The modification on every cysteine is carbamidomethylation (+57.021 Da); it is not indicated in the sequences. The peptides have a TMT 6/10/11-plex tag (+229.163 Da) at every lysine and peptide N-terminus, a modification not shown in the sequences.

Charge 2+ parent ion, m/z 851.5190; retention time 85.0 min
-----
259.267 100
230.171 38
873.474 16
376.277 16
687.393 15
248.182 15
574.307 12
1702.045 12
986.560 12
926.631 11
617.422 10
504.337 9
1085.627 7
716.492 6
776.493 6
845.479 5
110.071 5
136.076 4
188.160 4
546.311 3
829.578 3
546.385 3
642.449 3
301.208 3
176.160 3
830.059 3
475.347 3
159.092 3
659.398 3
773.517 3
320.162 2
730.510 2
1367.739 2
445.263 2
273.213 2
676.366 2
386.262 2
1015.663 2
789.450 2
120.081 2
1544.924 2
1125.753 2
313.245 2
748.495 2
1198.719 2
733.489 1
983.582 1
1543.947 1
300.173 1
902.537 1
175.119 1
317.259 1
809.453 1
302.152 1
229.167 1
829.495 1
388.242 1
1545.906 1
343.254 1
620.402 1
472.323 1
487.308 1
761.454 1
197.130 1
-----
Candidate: ASGELWIVIQK
Confidence: 99%
Other candidates: n/a
PTMs: only the fixed ones; Theoretical neutral mass: 1701.0231 Da; Error: +0.2 ppm; Backbone bonds with an ion: 10 of 10; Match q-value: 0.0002; Organism: Bacillus subtilis; Neutral mass: 1701.023 Da
What each peak is: 159.092 (imm W), 230.171 (intact tag), 273.213 (a1), 301.208 (b1), 376.277 (y1), 388.242 (b2), 445.263 (b3), 487.308 (y2-NH3), 504.337 (y2), 546.311 (a4), 574.307 (b4), 617.422 (y3), 659.398 (a5), 687.393 (b5), 716.492 (y4), 829.578 (y5), 845.479 (a6), 873.474 (b6), 986.560 (b7), 1015.663 (y6), 1085.627 (b8), 1198.719 (b9), 1702.045 (precursor)

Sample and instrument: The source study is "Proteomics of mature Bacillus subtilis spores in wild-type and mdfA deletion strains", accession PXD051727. The sample analysed here came from Bacillus subtilis PY79. The sample: strain: PY79; material: mature spores; extract: high pH reversed-phase peptide fraction; fraction: 7. The proteins underwent trypsin digestion. Tandem mass spectra were obtained on Orbitrap Fusion.